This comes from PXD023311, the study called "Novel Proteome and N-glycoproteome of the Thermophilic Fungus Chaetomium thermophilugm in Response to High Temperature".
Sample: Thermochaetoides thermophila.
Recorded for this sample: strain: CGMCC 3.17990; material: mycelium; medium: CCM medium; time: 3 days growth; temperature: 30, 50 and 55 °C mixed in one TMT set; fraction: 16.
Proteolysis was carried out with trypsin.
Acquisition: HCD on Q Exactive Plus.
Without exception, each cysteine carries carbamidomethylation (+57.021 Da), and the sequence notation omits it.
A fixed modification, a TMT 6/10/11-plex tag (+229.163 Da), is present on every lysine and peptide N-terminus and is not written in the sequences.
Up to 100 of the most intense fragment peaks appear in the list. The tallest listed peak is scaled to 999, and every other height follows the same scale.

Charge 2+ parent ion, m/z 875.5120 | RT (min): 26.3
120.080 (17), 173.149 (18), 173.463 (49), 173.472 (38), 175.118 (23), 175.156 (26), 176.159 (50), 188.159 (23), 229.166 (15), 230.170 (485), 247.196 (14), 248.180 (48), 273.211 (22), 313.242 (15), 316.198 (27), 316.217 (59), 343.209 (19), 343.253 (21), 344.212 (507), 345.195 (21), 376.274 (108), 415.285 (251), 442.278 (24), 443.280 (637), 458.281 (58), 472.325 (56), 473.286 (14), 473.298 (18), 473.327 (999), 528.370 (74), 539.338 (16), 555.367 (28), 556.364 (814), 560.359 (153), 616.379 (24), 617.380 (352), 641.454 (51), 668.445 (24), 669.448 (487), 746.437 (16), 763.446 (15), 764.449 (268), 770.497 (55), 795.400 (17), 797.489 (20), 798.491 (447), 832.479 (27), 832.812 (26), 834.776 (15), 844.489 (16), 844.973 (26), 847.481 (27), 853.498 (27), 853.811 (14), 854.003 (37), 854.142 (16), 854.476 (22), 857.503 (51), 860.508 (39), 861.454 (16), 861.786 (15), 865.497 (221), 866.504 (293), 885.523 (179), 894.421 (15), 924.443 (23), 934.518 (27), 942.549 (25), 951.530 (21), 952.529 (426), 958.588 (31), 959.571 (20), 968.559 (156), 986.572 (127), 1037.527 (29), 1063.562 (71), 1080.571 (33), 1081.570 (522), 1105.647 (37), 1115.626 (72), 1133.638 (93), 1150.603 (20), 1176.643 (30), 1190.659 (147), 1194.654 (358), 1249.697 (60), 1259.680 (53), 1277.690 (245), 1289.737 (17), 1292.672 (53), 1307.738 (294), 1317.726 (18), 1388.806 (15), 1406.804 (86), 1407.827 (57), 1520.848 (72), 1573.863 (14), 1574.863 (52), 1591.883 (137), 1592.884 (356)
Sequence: NVLIESTFGSPK (0.99)
Formula: C74[13C]8H134N16[15N]2O23; Calculated monoisotopic mass: 1749.0078 Da; Precursor error: +0.9 ppm; Share of listed intensity explained: 82%; Bonds covered: 11 of 11; From protein: Mitochondrial heat shock protein 60-like protein (CTHT_0006080, G0RYB3); Organism: Chaetomium thermophilum
Explained peaks: 120.08 = imm. F | 230.17 = whole tag | 316.22 = a1+ | 344.21 = b1+ | 376.27 = y1+ | 415.29 = a2+ | 443.28 = b2+ | 473.33 = y2+ | 528.37 = a3+ | 539.34 = b3-NH3+ | 556.36 = b3+ | 560.36 = y3+ | 617.38 = y4+ | 641.45 = a4+ | 669.45 = b4+ | 746.44 = y5-H2O+ | 764.45 = y5+ | 770.50 = a5+ | 798.49 = b5+ | 847.48 = y6-H2O+ | 865.50 = y6+ | 866.50 = p-H2O++ | 885.52 = b6+ | 934.52 = y7-H2O+ | 952.53 = y7+ | 968.56 = b7-H2O+ | 986.57 = b7+ | 1063.56 = y8-H2O+ | 1081.57 = y8+ | 1105.65 = a8+ | 1115.63 = b8-H2O+ | 1133.64 = b8+ | 1176.64 = y9-H2O+ | 1190.66 = b9+ | 1194.65 = y9+ | 1249.70 = a10+ | 1259.68 = b10-H2O+ | 1277.69 = b10+ | 1289.74 = y10-H2O+ | 1307.74 = y10+ | 1388.81 = y11-H2O+ | 1406.80 = y11+